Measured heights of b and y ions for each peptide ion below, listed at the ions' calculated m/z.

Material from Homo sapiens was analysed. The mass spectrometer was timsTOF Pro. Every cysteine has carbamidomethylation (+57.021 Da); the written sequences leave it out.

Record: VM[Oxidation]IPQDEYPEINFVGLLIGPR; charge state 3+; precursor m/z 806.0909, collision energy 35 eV
m=247.111 i=22 b_2
m=272.172 i=16 y_2
m=329.193 i=43 y_3
m=360.195 i=19 b_3
m=442.277 i=25 y_4
m=457.248 i=20 b_4
m=486.305 i=34 y_9++
m=543.327 i=60 y_10++
m=555.361 i=39 y_5
m=585.307 i=22 b_5
m=668.445 i=48 y_6
m=700.333 i=18 b_6
m=712.917 i=16 y_13++
m=725.467 i=100 y_7
m=794.448 i=13 y_14++
m=824.535 i=27 y_8
m=829.376 i=30 b_7
m=971.604 i=19 y_9
m=992.439 i=29 b_8
m=1029.039 i=19 y_18++
m=1085.581 i=7 y_19++
m=1085.647 i=12 y_10
m=1089.492 i=18 b_9
m=1198.731 i=8 y_11
m=1218.535 i=4 b_10
m=1445.662 i=23 b_12

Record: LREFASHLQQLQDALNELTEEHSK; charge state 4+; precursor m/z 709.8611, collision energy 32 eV
m=365.672 i=67 y_6++
m=371.204 i=34 y_3
m=421.219 i=56 b_7++
m=422.214 i=57 y_7++
m=477.761 i=48 b_8++
m=486.735 i=33 y_8++
m=500.246 i=36 y_4
m=541.791 i=62 b_9++
m=543.757 i=71 y_9++
m=605.820 i=73 b_10++
m=617.341 i=37 b_5
m=629.289 i=23 y_5
m=635.817 i=52 y_11++
m=662.362 i=60 b_11++
m=693.331 i=54 y_12++
m=704.373 i=31 b_6
m=726.391 i=37 b_12++
m=730.337 i=30 y_6
m=783.905 i=53 b_13++
m=819.423 i=100 b_14++
m=841.432 i=35 b_7
m=843.421 i=34 y_7
m=875.965 i=34 b_15++
m=877.931 i=30 y_15++
m=932.987 i=57 b_16++
m=941.961 i=66 y_16++
m=954.516 i=46 b_8
m=972.463 i=58 y_8
m=997.508 i=37 b_17++
m=998.503 i=31 y_17++
m=1082.574 i=10 b_9
m=1086.506 i=14 y_9
m=1270.627 i=19 y_11

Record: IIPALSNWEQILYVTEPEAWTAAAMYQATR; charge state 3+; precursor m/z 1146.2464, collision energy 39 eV
m=475.262 i=95 y_4
m=508.349 i=49 b_5
m=638.326 i=8 y_5
m=769.366 i=81 y_6
m=783.872 i=65 y_14++
m=840.403 i=86 y_7
m=895.504 i=69 b_8
m=898.917 i=79 y_16++
m=911.440 i=48 y_8
m=948.451 i=81 y_17++
m=982.477 i=18 y_9
m=1024.546 i=100 b_9
m=1083.525 i=60 y_10
m=1265.689 i=43 b_11
m=1269.604 i=39 y_11
m=1271.618 i=43 y_22++
m=1340.642 i=31 y_12
m=1566.737 i=41 y_14
m=1640.905 i=52 b_14

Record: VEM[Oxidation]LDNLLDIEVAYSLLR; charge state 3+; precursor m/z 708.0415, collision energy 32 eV
m=229.118 i=72 b_2
m=401.287 i=50 y_3
m=475.769 i=100 y_8++
m=488.319 i=79 y_4
m=489.238 i=14 b_4
m=604.265 i=42 b_5
m=651.382 i=83 y_5
m=718.308 i=32 b_6
m=722.420 i=92 y_6
m=821.488 i=34 y_7
m=831.392 i=54 b_7
m=944.476 i=20 b_8
m=950.531 i=60 y_8
m=1059.503 i=8 b_9
m=1178.642 i=13 y_10

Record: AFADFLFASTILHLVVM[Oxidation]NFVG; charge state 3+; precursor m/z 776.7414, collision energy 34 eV
m=290.150 i=48 b_3
m=405.177 i=69 b_4
m=552.245 i=100 b_5
m=583.254 i=53 y_5
m=665.329 i=63 b_6
m=682.323 i=30 y_6
m=774.417 i=72 b_14++
m=812.398 i=53 b_7
m=823.951 i=92 b_15++
m=873.485 i=70 b_16++
m=883.435 i=36 b_8
m=947.003 i=67 b_17++
m=1077.558 i=60 b_19++

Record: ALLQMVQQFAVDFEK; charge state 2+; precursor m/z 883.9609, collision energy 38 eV
m=276.155 i=49 y_2
m=423.224 i=100 y_3
m=426.271 i=70 b_4
m=538.251 i=65 y_4
m=557.312 i=39 b_5
m=637.319 i=11 y_5
m=656.380 i=43 b_6
m=708.356 i=20 y_6
m=784.439 i=57 b_7
m=855.425 i=5 y_7
m=912.497 i=36 b_8
m=983.483 i=48 y_8
m=1059.566 i=71 b_9
m=1111.542 i=35 y_9
m=1130.603 i=49 b_10
m=1210.610 i=37 y_10
m=1341.651 i=48 y_11
m=1469.709 i=13 y_12

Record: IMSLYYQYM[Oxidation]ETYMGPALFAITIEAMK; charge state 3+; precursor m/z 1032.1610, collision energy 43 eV
m=245.132 i=100 b_2
m=332.164 i=62 b_3
m=349.190 i=41 y_3
m=403.228 i=66 y_7++
m=445.248 i=88 b_4
m=478.233 i=81 y_4
m=591.317 i=77 y_5
m=608.311 i=22 b_5
m=652.868 i=91 y_12++
m=681.378 i=65 y_13++
m=692.365 i=78 y_6
m=771.375 i=93 b_6
m=805.449 i=42 y_7
m=876.486 i=68 y_8
m=899.433 i=45 b_7
m=1023.554 i=49 y_9
m=1062.496 i=15 b_8
m=1098.525 i=61 y_19++
m=1136.638 i=58 y_10
m=1304.728 i=7 y_12
m=1361.750 i=38 y_13
m=1425.676 i=8 y_24++

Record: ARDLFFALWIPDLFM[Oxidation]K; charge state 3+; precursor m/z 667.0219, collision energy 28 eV
m=294.148 i=100 y_2
m=441.217 i=98 y_3
m=554.301 i=63 y_4
m=603.325 i=100 b_5
m=617.343 i=94 b_10++
m=669.328 i=70 y_5
m=750.393 i=51 b_6
m=766.380 i=18 y_6
m=821.430 i=47 b_7
m=934.515 i=66 b_8

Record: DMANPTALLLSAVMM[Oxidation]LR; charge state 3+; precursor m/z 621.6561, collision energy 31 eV
m=247.075 i=100 b_2
m=288.203 i=45 y_2
m=432.155 i=50 b_4
m=468.754 i=41 y_8++
m=566.279 i=54 y_4
m=665.347 i=23 y_5
m=701.292 i=18 b_7
m=716.407 i=44 y_13++
m=736.384 i=38 y_6
m=814.376 i=41 b_8
m=823.416 i=24 y_7
m=927.460 i=64 b_9
m=936.501 i=58 y_8
m=1049.585 i=31 y_9
m=1162.669 i=31 y_10

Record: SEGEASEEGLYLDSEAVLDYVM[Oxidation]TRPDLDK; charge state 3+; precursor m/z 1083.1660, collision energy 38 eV
m=627.313 i=37 y_10++
m=1130.046 i=29 y_19++
m=1387.657 i=100 y_24++

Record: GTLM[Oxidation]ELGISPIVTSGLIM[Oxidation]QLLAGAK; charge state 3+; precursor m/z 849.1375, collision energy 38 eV
m=275.171 i=100 y_3
m=346.208 i=49 y_4
m=459.293 i=46 y_5
m=548.238 i=66 b_5
m=661.323 i=76 b_6
m=700.435 i=58 y_7
m=718.344 i=46 b_7
m=831.428 i=59 b_8
m=847.471 i=78 y_8
m=857.992 i=69 y_17++
m=960.555 i=30 y_9
m=1015.513 i=33 b_10
m=1073.639 i=40 y_10
m=1130.660 i=18 y_11
m=1217.692 i=31 y_12
m=1227.665 i=52 b_12
m=1318.740 i=26 y_13

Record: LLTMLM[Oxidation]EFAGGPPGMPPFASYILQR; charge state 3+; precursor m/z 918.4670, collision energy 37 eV
m=719.383 i=51 b_6
m=844.435 i=25 y_16++
m=1094.599 i=46 y_9
m=1264.113 i=100 y_23++

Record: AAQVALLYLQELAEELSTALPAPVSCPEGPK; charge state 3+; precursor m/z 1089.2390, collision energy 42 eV
m=441.246 i=67 b_5
m=485.737 i=100 y_9++
m=527.282 i=7 y_5
m=554.330 i=29 b_6
m=569.782 i=89 y_11++
m=626.324 i=63 y_12++
m=667.414 i=63 b_7
m=687.313 i=38 y_6
m=774.345 i=17 y_7
m=830.477 i=56 b_8
m=943.561 i=21 b_9
m=970.466 i=53 y_9
m=1041.503 i=19 y_10
m=1071.620 i=50 b_10
m=1138.556 i=92 y_11
m=1162.078 i=41 y_22++
m=1200.662 i=24 b_11
m=1251.640 i=31 y_12
m=1322.677 i=43 y_13
m=1510.757 i=49 y_15

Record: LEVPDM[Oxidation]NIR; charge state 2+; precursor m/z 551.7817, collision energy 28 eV
m=243.134 i=58 b_2
m=288.203 i=24 y_2
m=342.202 i=20 b_3
m=402.246 i=17 y_3
m=549.281 i=21 y_4
m=664.308 i=14 y_5
m=701.317 i=15 b_6
m=761.361 i=100 y_6
m=860.429 i=17 y_7
m=989.472 i=16 y_8